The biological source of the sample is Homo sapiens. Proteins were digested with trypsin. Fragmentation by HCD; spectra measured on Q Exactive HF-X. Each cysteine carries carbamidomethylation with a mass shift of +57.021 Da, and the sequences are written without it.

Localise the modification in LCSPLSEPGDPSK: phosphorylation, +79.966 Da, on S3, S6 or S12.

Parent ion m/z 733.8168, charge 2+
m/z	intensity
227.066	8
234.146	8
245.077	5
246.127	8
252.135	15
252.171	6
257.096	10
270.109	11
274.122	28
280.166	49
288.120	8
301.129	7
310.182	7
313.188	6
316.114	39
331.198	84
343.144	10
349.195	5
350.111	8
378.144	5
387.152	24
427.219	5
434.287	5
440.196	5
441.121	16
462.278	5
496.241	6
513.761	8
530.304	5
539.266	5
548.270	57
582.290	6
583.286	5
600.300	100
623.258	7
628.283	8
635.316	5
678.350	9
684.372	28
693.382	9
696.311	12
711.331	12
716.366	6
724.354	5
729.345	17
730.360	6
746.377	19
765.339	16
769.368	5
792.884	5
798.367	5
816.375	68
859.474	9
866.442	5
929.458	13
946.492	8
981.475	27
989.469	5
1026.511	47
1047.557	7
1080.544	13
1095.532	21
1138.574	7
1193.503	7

Answer: S3 (LCS[Phospho]PLSEPGDPSK). Placement on S3 fits b3 at 441.121, y8 at 816.375 and y10 at 1026.511; placement on S6 does not. Putting the modification on S3 matches y3 at 331.198, y6 at 600.300 and y8 at 816.375; putting it on S12 does not.

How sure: 0.99
Peak assignments: y2 at 234.146, a2 at 246.127, int. PGD at 270.109, b2 at 274.122, y3-H2O at 313.188, y3 at 331.198, b3-H3PO4 at 343.144, int. S[Phospho]PL at 378.144, int. PLSE at 427.219, b4-H3PO4 at 440.196, b3 at 441.121, y10^2 at 513.761, y11-H3PO4^2 at 548.270, y6-H2O at 582.290, y6 at 600.300, y12-H3PO4^2 at 628.283, y7-H2O at 711.331, y7 at 729.345, y8-H2O at 798.367, y8 at 816.375, y9 at 929.458, y10 at 1026.511, y11-H3PO4 at 1095.532, y11 at 1193.503